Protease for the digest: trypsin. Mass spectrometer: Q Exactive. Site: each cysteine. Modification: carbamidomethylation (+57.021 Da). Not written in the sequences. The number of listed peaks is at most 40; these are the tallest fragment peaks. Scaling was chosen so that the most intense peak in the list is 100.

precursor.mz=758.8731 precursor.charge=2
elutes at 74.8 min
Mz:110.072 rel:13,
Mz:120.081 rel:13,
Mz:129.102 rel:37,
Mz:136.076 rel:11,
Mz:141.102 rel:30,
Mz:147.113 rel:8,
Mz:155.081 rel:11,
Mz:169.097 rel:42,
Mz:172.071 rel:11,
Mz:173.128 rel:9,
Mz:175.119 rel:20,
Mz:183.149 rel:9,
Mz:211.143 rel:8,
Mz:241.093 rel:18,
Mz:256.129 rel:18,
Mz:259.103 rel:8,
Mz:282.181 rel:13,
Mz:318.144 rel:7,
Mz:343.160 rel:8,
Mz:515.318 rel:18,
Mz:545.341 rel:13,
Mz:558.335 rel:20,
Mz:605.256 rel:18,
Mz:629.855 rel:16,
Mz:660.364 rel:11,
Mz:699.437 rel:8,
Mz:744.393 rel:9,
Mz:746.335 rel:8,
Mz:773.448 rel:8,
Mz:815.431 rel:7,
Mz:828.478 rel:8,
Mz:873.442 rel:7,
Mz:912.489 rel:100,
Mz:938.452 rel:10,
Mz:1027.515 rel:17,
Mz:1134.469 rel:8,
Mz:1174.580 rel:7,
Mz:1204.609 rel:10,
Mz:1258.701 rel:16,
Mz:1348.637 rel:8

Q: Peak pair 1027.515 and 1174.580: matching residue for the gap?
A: Observed 147.065, residue mass 147.068, matched to phenylalanine (F).

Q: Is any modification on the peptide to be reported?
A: The answer is no.

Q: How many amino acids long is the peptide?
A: It has 15 residues.

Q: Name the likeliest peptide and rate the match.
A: PASSFDPAADAQALR (confidence 0.99)

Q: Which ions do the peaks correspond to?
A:
m/z 120.08: imm F
m/z 141.10: a2
m/z 169.10: b2
m/z 175.12: y1
m/z 256.13: b3
m/z 343.16: b4
m/z 558.34: y5
m/z 605.26: b6
m/z 744.39: y7
m/z 815.43: y8
m/z 912.49: y9
m/z 1027.52: y10
m/z 1174.58: y11
m/z 1348.64: y13

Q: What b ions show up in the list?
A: b2, b3, b4 and b6.